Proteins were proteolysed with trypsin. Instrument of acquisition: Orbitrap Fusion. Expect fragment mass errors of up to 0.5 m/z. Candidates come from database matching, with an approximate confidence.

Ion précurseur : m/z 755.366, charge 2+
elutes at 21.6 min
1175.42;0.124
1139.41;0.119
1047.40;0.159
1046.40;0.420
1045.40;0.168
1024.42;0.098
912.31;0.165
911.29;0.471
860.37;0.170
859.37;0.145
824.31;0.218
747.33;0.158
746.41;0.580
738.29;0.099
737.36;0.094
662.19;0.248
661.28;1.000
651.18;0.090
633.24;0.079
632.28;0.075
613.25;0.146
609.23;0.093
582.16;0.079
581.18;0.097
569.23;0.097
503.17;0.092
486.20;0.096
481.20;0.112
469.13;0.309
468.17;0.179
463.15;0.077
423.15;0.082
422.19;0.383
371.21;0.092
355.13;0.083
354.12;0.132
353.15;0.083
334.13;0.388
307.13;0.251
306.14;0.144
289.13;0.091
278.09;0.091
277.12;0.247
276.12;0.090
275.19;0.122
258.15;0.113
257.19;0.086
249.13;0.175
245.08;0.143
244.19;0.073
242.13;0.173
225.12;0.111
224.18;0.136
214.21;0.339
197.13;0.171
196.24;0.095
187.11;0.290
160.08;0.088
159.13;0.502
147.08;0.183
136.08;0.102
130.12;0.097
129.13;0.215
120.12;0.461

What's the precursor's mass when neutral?
1508.717 Da, which is the difference m/z − 1.00728 multiplied by 2.

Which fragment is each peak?
147.08 → y_1 +K
307.13 → y_2 +C(+57.02)
661.28 → y_6
824.31 → y_7 +Y
911.29 → y_8 +S
1024.42 → y_9 +I
1139.41 → y_10 +D
242.13 → b_2 +QL
371.21 → b_3 +E
486.20 → b_4 +D
129.13 → y_1-H2O
289.13 → y_2-H2O
224.18 → b_2-H2O
353.15 → b_3-H2O
354.12 → b_3-NH3
468.17 → b_4-H2O
469.13 → b_4-NH3
581.18 → b_5-H2O
214.21 → a_2
746.41 → precursor-H2O 2+
136.08 → immonium Y
662.19 → y_6 13C
912.31 → y_8 13C

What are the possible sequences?
QLEDISYPGSIC(+57.02)K
Estimated confidence: confident

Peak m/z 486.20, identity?
For m/z 486.20, the assignment is b_4: the first 4 residues (QLED), charge 1+.

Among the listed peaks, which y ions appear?
y1, y2, y6, y7, y8, y9 and y10.

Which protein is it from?
Gag protein (gag, O96739, Drosophila melanogaster), residues 110 to 122.